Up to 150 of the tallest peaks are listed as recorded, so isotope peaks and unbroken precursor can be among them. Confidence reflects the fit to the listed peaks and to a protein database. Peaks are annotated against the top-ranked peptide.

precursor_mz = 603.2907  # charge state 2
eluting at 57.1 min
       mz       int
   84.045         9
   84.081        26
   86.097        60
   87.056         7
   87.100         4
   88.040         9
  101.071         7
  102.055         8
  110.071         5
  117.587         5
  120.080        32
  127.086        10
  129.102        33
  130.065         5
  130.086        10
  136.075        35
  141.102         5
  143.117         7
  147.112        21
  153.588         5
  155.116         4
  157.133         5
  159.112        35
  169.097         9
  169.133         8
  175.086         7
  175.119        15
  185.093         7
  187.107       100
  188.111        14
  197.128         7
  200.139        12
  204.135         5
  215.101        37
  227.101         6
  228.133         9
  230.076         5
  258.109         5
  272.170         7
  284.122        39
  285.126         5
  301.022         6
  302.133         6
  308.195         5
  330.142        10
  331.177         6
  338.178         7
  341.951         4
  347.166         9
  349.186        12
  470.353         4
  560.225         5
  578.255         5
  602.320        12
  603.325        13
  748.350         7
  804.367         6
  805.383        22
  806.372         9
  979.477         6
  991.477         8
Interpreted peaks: y1+ (147.112); y2+ (349.186); y4+ (578.255); y6+ (748.350); y7+ (805.383); y9+ (991.477); b2+ (215.101); b3+ (302.133); y1-H2O+ (129.102); y1-NH3+ (130.086); y2-H2O+ (331.177); b3-H2O+ (284.122); a1+ (88.040); a2+ (187.107); int. IN-CO (200.139); int. IN (228.133); int. ND (230.076); imm K-NH3 (84.081); imm L/I (86.097); imm N (87.056); imm L/I isotope (87.100); a2+ isotope (188.111); b3-H2O+ isotope (285.126)
ID: DVSVGGINDW[+15.9949]K, very likely
Modified residues: oxidation on W10
Molecular formula: C52H80N14O19
Calculated mass: 1204.5724 Da
Matched intensity: 57%
Bonds covered: 7 of 10
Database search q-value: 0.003
Source protein: Putative octaheme cytochrome c (NITMOv2_1281, A0A0K2GA08)
Organism: Nitrospira moscoviensis
Precursor neutral mass: 1204.567 Da
Residues whose order the peaks leave open: D1-V2, G6-I7, N8-D9

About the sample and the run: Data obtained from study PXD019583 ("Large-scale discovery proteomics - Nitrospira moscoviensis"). Taxon: Nitrospira moscoviensis. The sample: run type: fraction series; strain: M-1; genome: NZ_CP011801.1; material: cells; medium: NOB mineral salts medium with nitrite; setting: membrane bioreactor, steady state; extract: soluble protein fraction, high pH reversed-phase fractionated; fraction: high pH fraction 3. Proteolytic enzyme: trypsin. Recorded on Q Exactive.